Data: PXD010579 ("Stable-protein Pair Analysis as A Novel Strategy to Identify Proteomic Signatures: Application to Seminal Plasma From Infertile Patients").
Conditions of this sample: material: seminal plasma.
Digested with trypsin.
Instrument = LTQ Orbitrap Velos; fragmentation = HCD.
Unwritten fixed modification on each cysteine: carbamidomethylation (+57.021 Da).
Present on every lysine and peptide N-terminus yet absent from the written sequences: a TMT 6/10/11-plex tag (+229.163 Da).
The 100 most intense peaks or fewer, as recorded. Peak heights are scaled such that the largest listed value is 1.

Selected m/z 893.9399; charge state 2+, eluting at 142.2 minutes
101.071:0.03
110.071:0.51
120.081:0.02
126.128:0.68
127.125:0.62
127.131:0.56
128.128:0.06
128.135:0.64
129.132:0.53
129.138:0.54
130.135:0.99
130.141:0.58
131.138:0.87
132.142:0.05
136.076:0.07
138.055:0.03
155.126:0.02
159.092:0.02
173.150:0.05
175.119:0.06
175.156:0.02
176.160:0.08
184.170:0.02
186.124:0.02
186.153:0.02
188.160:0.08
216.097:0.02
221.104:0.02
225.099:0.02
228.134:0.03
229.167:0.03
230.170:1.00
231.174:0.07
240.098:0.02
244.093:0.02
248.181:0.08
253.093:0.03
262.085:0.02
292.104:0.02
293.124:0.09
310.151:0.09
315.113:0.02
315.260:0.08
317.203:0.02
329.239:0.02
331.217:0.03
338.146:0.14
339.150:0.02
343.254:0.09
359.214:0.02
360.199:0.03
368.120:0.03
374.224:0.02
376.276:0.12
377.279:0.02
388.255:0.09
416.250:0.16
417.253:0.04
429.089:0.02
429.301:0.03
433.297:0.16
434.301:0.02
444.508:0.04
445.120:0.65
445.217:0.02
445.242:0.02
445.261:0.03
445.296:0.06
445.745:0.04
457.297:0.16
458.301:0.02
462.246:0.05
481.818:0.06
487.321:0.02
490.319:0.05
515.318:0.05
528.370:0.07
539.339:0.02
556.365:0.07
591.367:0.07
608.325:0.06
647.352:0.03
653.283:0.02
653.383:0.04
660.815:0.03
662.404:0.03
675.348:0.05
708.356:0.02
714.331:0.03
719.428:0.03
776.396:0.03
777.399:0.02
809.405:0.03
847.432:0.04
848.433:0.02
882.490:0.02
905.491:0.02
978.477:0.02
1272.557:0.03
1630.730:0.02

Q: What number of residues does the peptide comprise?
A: It contains 11 residues.

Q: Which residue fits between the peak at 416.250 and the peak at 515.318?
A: Difference 99.068, in line with valine (V) (residue mass 99.068).

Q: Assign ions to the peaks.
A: 126.128 reporter; 127.125 reporter; 127.131 reporter; 128.128 reporter; 128.135 reporter; 129.132 reporter; 129.138 reporter; 130.135 reporter; 130.141 reporter; 131.138 reporter; 132.142 reporter+i; 159.092 immonium W; 230.170 whole tag; 231.174 whole tag+i; 376.276 y1; 377.279 y1+i; 388.255 a1; 416.250 b1; 417.253 b1+i; 433.297 y2; 434.301 y2+i; 487.321 a2; 515.318 b2; 647.352 a3; 675.348 b3; 708.356 y4; 776.396 b4; 777.399 b4+i; 809.405 y5; 847.432 b5; 848.433 b5+i; 978.477 b6; 1272.557 y9

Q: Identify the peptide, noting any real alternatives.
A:
#1 WVCTAMTCDGK (99%)

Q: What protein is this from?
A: Follistatin-related protein 1 (FSTL1, Q12841), residues 260 to 270.